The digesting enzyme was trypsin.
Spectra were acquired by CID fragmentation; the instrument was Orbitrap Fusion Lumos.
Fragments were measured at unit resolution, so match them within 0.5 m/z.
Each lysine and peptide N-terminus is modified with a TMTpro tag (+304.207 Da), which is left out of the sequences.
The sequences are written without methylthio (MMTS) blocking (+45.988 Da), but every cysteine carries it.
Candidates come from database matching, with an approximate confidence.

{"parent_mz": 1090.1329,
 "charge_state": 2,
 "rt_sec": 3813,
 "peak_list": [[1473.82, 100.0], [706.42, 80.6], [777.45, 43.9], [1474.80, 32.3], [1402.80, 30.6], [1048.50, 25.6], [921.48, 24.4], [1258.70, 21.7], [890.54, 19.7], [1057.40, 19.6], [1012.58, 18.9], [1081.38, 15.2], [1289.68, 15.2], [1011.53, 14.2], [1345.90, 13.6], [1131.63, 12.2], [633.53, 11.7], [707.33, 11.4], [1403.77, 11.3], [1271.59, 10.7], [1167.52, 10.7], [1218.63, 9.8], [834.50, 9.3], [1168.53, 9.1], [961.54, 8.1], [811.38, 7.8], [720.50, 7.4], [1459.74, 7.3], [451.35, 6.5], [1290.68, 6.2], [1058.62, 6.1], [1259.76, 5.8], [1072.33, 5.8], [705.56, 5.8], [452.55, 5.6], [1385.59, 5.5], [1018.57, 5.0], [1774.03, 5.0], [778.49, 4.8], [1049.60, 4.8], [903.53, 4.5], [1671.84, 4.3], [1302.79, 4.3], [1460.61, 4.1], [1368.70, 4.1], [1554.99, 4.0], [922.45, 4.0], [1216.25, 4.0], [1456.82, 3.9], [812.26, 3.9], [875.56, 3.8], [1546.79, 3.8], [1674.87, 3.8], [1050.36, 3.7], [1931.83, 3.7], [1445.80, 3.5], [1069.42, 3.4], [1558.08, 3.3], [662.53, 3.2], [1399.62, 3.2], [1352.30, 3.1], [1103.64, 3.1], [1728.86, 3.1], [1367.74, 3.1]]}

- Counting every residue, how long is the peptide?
  Residues: 16.

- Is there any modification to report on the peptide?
  No.

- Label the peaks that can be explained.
  451.35 [y1]; 706.42 [y4]; 777.45 [y5]; 890.54 [y6]; 961.54 [y7]; 1048.50 [y8]; 1258.70 [y10]; 1345.90 [y11]; 1459.74 [y12]; 1546.79 [y13]; 1674.87 [y14]; 1774.03 [y15]; 633.53 [b3]; 720.50 [b4]; 834.50 [b5]; 921.48 [b6]; 1018.57 [b7]; 1131.63 [b8]; 1218.63 [b9]; 1289.68 [b10]; 1402.80 [b11]; 1473.82 [b12]; 1671.84 [b14]; 1728.86 [b15]; 903.53 [b6-H2O]; 1271.59 [b10-H2O]; 1456.82 [b12-NH3]; 1103.64 [a8]; 1445.80 [a12]; 1081.38 [precursor-H2O++]; 707.33 [y4 iso1]; 778.49 [y5 iso1]; 922.45 [b6 iso1]; 1049.60 [y8 iso1]; 1259.76 [y10 iso1]; 1290.68 [b10 iso1]; 1403.77 [b11 iso1]; 1460.61 [y12 iso1]; 1474.80 [b12 iso1]

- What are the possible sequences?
    TVQSNSPISALAPTGK | 99%

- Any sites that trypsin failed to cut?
  No missed sites.

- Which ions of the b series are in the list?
  b3, b4, b5, b6, b7, b8, b9, b10, b11, b12, b14 and b15.